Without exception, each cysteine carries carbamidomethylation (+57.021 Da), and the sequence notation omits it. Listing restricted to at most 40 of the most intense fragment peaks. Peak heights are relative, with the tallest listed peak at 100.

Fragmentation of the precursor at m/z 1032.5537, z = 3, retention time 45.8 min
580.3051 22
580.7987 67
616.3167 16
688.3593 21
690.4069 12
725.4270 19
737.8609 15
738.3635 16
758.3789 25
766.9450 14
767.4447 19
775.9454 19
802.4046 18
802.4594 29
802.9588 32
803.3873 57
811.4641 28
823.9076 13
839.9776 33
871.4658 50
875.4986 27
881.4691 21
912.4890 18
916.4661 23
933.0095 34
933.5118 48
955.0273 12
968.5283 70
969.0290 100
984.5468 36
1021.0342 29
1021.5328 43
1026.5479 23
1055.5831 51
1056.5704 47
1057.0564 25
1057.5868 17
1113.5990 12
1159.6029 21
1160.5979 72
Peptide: TNKDWLILAPILATAGADAPFIN(deam)GGDVVNK
ID confidence: good
Formula: C141H223N35O43 | Precursor error: +1.7 ppm | Bond coverage: 14 of 29 | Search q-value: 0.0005
Matched peaks: y11^2+ at 580.7987, y12^2+ at 616.3167, y7 at 688.3593, b13^2+ at 725.4270, y15^2+ at 737.8609, y15^2+ iso1 at 738.3635, b6 at 758.3789, b14-H2O^2+ at 766.9450, b14-NH3^2+ at 767.4447, b14^2+ at 775.9454, b15-H2O^2+ at 802.4594, b15-NH3^2+ at 802.9588, y8 at 803.3873, b15^2+ at 811.4641, y17^2+ at 823.9076, b16^2+ at 839.9776, b7 at 871.4658, b17^2+ at 875.4986, y9 at 916.4661, b18^2+ at 933.0095, b18^2+ iso1 at 933.5118, b19^2+ at 968.5283, b19^2+ iso1 at 969.0290, b8 at 984.5468, y21^2+ at 1021.0342, y21^2+ iso1 at 1021.5328, precursor-H2O^3+ at 1026.5479, b9 at 1055.5831, y11 at 1160.5979

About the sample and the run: Sample: Flavobacterium sp. F52. Sample conditions: strain: DSM2064 (UW101); material: whole cells; medium: minimal A medium with xyloglucan. Peptides were generated by digestion with trypsin. Spectra from Orbitrap Fusion.